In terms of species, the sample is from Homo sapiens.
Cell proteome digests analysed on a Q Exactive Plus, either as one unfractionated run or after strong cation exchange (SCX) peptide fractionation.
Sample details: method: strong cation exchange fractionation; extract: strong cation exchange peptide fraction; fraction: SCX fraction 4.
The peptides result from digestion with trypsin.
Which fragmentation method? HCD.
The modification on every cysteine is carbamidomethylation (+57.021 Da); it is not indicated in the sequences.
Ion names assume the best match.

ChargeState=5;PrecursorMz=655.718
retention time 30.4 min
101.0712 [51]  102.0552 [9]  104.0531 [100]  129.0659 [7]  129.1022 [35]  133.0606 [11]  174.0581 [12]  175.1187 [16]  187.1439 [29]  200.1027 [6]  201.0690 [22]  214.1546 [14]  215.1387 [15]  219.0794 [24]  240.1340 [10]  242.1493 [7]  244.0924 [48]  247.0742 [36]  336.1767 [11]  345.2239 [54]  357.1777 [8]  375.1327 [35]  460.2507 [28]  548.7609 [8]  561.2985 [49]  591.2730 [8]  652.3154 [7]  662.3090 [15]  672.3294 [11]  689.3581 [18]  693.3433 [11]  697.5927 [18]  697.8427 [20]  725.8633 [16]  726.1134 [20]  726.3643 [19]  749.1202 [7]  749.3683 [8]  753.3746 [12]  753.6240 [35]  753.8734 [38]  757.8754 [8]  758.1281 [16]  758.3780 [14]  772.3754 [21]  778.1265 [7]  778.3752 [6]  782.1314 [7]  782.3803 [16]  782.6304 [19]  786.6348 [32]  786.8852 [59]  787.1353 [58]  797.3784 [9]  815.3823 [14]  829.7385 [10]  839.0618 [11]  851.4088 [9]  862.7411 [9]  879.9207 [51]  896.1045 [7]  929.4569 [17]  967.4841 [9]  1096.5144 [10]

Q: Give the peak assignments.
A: y1 175.12, y3 345.22, y4 460.25, y5 561.30, y6 689.36, y14++ 772.38, y16++ 851.41, y17++ 879.92, y18++ 929.46, y23+++ 829.74, y25+++ 896.10, y27+++ 967.48, b2 247.07, b3 375.13, b22+++ 815.38, b23+++ 839.06, b24+++ 862.74, y6-NH3 672.33, y6-H2O++ 336.18, b14-H2O++ 778.38, a2 219.08, p-NH3^5 652.32, internal-IT-CO 187.14, internal-AQ 200.10, internal-QI-CO 214.15, internal-IT 215.14, internal-QI 242.15, internal-DQ 244.09, internal-DQI 357.18, Q immonium 101.07, E immonium 102.06, M immonium 104.05

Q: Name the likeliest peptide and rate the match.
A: MDQITAQKEEDKVGGTPSREQDAAQTDGLR (confidence 0.99)